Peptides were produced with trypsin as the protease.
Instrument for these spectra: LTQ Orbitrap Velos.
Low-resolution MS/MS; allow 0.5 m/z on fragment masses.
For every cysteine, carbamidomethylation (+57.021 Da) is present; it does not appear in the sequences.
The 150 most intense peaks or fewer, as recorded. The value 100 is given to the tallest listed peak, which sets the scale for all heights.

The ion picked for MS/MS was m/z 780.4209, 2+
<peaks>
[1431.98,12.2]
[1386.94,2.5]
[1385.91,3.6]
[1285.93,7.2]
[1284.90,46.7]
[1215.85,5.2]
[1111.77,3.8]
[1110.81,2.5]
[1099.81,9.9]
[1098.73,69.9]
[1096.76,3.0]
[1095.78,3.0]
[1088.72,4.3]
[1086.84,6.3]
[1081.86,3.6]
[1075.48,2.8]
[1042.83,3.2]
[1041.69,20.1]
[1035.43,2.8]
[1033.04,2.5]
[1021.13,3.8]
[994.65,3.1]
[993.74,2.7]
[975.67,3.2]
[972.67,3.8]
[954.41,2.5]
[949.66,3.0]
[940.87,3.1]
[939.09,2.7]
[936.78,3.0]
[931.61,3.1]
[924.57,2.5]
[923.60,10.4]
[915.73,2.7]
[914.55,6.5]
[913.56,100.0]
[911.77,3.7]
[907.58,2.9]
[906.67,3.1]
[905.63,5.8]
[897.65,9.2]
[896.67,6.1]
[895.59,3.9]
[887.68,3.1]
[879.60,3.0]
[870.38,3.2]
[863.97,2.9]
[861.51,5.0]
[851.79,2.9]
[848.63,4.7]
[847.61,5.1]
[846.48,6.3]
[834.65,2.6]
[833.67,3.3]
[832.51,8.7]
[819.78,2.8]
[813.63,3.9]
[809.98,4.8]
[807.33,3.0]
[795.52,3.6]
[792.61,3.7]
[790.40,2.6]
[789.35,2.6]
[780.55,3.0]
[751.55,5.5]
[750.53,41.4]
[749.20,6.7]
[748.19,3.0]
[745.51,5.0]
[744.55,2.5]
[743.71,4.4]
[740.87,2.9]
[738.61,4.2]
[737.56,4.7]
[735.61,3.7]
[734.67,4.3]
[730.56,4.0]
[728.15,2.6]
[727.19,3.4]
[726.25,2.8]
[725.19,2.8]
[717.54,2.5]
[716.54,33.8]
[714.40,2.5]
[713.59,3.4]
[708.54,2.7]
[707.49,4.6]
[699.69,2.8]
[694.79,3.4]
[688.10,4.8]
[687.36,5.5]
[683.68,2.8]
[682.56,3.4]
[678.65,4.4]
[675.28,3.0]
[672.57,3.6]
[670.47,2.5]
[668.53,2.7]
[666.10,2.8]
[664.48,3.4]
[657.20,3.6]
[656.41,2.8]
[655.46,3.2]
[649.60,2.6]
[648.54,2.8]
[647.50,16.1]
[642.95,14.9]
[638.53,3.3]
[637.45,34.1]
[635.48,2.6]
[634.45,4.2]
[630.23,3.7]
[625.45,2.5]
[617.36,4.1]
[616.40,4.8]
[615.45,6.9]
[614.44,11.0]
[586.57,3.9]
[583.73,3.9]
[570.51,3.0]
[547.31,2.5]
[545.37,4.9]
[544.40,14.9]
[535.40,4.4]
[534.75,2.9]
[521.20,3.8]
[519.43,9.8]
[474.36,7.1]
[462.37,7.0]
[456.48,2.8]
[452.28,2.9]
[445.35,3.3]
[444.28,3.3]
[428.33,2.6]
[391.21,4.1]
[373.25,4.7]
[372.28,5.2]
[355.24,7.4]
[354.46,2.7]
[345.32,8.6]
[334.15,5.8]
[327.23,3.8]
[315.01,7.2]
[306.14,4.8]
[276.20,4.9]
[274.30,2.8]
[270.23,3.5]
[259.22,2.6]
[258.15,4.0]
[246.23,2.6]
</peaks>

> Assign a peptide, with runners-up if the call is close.
KFWGKYLYEVAR
Confidence: near certain
Could also be: none close

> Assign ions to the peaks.
246.23 y2, 276.20 b2, 345.32 y3, 445.35 b3-NH3, 462.37 b3, 474.36 y4, 519.43 b4, 637.45 y5, 638.53 y5 iso1, 642.95 y10(2+), 647.50 b5, 648.54 b5 iso1, 716.54 y11(2+), 750.53 y6, 751.55 y6 iso1, 792.61 b6-H2O, 905.63 b7-H2O, 913.56 y7, 914.55 y7 iso1, 923.60 b7, 924.57 b7 iso1, 1041.69 y8, 1042.83 y8 iso1, 1098.73 y9, 1099.81 y9 iso1, 1284.90 y10, 1285.93 y10 iso1, 1385.91 b11, 1386.94 b11 iso1, 1431.98 y11

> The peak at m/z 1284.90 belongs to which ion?
Ion: y10. m/z: 1284.90. Corresponds to the last 10 residues (WGKYLYEVAR), charge 1+.

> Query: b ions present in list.
b2, b3, b4, b5, b7 and b11.